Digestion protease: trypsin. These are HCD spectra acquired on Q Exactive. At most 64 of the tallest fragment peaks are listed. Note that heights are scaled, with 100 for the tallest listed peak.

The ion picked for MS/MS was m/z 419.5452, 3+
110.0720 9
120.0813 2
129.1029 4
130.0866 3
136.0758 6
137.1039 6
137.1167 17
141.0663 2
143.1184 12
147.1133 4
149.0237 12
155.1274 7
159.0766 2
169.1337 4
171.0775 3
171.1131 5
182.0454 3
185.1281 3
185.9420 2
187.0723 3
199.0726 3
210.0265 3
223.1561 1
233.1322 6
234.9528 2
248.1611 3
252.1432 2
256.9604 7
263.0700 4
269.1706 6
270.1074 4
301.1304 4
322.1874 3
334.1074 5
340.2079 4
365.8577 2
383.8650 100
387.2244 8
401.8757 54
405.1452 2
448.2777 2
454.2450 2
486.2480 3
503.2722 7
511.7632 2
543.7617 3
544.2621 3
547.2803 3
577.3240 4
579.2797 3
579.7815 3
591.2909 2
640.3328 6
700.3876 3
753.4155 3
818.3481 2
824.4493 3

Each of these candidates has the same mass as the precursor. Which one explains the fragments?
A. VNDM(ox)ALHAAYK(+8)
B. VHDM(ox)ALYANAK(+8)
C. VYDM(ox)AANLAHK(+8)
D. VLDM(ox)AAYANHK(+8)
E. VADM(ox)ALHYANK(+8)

E
The b and y ion matches total 2 for A, 3 for B, 2 for C, 3 for D and 11 for E.

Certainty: 99%
Fragment assignments: 155.1274 (y1) | 269.1706 (y2) | 340.2079 (y3) | 503.2722 (y4) | 640.3328 (y5) | 753.4155 (y6) | 824.4493 (y7) | 486.2480 (y8++) | 543.7617 (y9++) | 579.2797 (y10++) | 171.1131 (b2) | 137.1167 (y1-H2O) | 454.2450 (y8-CH4SO++) | 511.7632 (y9-CH4SO++) | 547.2803 (y10-CH4SO++) | 143.1184 (a2) | 322.1874 (int. ALH) | 334.1074 (int. ADM(ox)) | 405.1452 (int. ADM(ox)A) | 110.0720 (immonium H) | 136.0758 (immonium Y) | 544.2621 (y9++ 13C) | 579.7815 (y10++ 13C)